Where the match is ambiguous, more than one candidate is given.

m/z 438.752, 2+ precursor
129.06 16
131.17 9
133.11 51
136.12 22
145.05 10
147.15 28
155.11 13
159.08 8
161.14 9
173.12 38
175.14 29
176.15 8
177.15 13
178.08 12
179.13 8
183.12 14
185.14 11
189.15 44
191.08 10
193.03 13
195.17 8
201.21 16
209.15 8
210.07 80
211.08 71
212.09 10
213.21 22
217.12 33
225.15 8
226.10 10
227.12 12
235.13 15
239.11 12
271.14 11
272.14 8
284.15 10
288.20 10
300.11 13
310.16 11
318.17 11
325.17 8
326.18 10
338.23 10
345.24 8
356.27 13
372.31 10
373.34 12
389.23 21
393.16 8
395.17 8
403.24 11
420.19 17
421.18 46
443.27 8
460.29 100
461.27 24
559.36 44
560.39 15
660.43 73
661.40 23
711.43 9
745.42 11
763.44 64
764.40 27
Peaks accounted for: 460.29: y4, 559.36: y5, 175.14: y1, 461.27: y4 isotope, 389.23: y3, 201.21: b2-H2O, 560.39: y5 isotope, 300.11: b3-H2O, 318.17: b3, 271.14: y2-NH3 or y5-H2O^2, 191.08: a2, 288.20: y2, 443.27: y4-NH3
Putative peptide: M(ox)AVVATLR [strong, 85%]; ISVKMGNK [very weak, 10%]
Another sequence also explains some of the peaks.
Elemental formula: C37H69N11O11S | Monoisotopic mass: 875.4899 Da | Intensity explained: 23% | Precursor neutral mass: 875.489 Da | Residues the ladder does not order: M1-V3

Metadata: The material is from Homo sapiens. CSF (1 mL) taken before anesthetic administration, centrifuged within one hour, stored at -80 °C; label-free LC-MS/MS on an Orbitrap Fusion Lumos. Sample details: material: cerebrospinal fluid; clinical group: preeclampsia. Protein cleavage by trypsin. MS instrument: Orbitrap Fusion Lumos. Fragment tolerance: 0.5 m/z.